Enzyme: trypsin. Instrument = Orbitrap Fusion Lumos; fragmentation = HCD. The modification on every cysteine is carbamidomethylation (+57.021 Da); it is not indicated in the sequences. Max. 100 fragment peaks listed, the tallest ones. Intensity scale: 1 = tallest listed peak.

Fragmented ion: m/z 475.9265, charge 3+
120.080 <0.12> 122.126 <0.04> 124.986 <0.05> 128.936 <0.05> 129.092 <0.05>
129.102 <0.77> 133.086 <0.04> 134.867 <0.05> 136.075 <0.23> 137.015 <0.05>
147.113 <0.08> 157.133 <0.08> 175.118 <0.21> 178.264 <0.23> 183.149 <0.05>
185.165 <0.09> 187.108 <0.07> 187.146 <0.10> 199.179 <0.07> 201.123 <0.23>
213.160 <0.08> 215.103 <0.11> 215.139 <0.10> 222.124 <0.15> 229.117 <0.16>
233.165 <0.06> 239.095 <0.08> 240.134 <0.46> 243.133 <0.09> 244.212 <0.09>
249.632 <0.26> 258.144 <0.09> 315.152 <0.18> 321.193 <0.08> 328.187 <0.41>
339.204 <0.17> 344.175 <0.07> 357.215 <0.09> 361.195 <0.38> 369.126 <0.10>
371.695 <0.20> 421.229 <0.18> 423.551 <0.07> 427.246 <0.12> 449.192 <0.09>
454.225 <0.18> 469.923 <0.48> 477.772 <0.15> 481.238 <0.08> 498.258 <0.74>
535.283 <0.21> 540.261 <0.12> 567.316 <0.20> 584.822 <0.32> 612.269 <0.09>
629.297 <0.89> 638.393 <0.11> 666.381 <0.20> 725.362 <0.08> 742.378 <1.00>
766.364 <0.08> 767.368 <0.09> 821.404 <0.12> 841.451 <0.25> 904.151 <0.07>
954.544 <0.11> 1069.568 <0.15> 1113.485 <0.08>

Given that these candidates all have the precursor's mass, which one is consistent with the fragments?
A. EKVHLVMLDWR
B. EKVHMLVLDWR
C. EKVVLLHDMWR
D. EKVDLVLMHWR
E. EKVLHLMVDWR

Candidate D, EKVDLVLMHWR. Per candidate, the matched b and y ions number 7 for A, 7 for B, 7 for C, 17 for D and 7 for E.

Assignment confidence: 99%
Peak labels:
742.378 → y5
629.297 → y4
498.258 → y3
469.923 → p-H2O+++
240.134 → b2-H2O
328.187 → VDL internal
361.195 → y2
584.822 → y9++
249.632 → y3++
841.451 → y6
201.123 → DL-CO internal
175.118 → y1
535.283 → y8++
567.316 → b5-H2O
371.695 → y5++
666.381 → b6-H2O
454.225 → b4-H2O
421.229 → y6++
315.152 → y4++
339.204 → b3-H2O
229.117 → DL internal
477.772 → y7++
1069.568 → y8
215.103 → VD internal
954.544 → y7
357.215 → b3
185.165 → LV-CO internal
258.144 → b2
612.269 → y4-NH3
213.160 → LV internal
481.238 → y3-NH3
725.362 → y5-NH3
344.175 → y2-NH3
187.108 → VD-CO internal